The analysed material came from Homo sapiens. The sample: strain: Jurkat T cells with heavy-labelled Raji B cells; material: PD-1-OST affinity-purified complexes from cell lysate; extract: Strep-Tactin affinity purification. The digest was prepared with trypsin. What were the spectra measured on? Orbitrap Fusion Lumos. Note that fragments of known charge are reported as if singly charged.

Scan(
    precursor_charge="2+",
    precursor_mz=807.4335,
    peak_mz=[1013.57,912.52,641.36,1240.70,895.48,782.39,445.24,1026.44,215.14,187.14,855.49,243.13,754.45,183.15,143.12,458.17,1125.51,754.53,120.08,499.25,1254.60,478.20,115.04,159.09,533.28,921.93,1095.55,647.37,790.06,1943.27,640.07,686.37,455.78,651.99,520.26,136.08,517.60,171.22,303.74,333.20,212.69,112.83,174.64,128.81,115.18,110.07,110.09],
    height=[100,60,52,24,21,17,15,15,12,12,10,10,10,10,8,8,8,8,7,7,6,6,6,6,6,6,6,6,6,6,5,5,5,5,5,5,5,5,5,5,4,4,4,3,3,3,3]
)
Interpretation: ELMNLTGTIPVPYR(+10)
Assignment confidence: very strong
Modifications: a heavy SILAC label on R14; Elemental formula: C66[13C]6H118N14[15N]4O21S; Theoretical neutral mass: 1612.8522 Da; Precursor mass error: +0.1 ppm; Intensity explained: 56%; Source protein: Tumor susceptibility gene 101 protein (TSG101, Q99816); Protein's organism: Homo sapiens; Neutral mass: 1612.852 Da; Residues the ladder does not order: E1-L2, N4-L5, P10-V11, P12-R14
Annotation: 136.08 (imm. Y), 215.14 (a2), 243.13 (b2), 445.24 (y3), 641.36 (y5), 686.37 (y12++), 754.45 (y6), 855.49 (y7), 912.52 (y8), 1013.57 (y9), 1240.70 (y11)